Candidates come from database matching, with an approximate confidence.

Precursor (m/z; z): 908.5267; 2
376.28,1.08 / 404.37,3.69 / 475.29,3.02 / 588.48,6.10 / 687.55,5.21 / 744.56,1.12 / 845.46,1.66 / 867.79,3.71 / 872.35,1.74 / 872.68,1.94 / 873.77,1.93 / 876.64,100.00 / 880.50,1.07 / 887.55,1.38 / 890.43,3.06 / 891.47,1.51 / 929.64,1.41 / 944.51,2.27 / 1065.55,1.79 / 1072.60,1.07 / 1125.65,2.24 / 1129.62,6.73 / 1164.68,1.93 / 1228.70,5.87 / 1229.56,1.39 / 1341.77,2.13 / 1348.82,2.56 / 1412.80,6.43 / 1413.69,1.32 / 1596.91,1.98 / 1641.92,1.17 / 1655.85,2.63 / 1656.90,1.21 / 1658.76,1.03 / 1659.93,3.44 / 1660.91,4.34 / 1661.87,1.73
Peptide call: [TMTpro]-VAIVGQGPVGQM[Oxidation]ALR, probability 0.99
PTMs: a TMTpro tag on the N-terminus and oxidation on M12; Precursor error: +1.5 ppm; Intensity explained: 27%; Backbone bonds with an ion: 9 of 14; Protein match: Putative Zinc-containing dehydrogenase (KY5_6962, A0A291QJI8); Location: 187-201; Species: Streptomyces formicae; Order not shown by the fragments: P8-V9, G10-L14
Peak assignments: a1+ at 376.28 | b1+ at 404.37 | b2+ at 475.29 | b3+ at 588.48 | b4+ at 687.55 | b5+ at 744.56 | b7+ at 929.64 | y9+ at 944.51 | b9+ at 1125.65 | y11+ at 1129.62 | y12+ at 1228.70 | y12+ isotope at 1229.56 | y13+ at 1341.77 | y14+ at 1412.80 | y14+ isotope at 1413.69 | b14+ at 1641.92

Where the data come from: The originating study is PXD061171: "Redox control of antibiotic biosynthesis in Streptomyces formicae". Material from Streptomyces formicae was analysed. Sample conditions: material: whole-cell biomass; medium: SFM agar; time: 5 days growth. Proteolysis was carried out with trypsin. For these measurements the instrument was Orbitrap Eclipse and fragmentation was done by CID. MS2 resolution: low (0.5 m/z tolerance).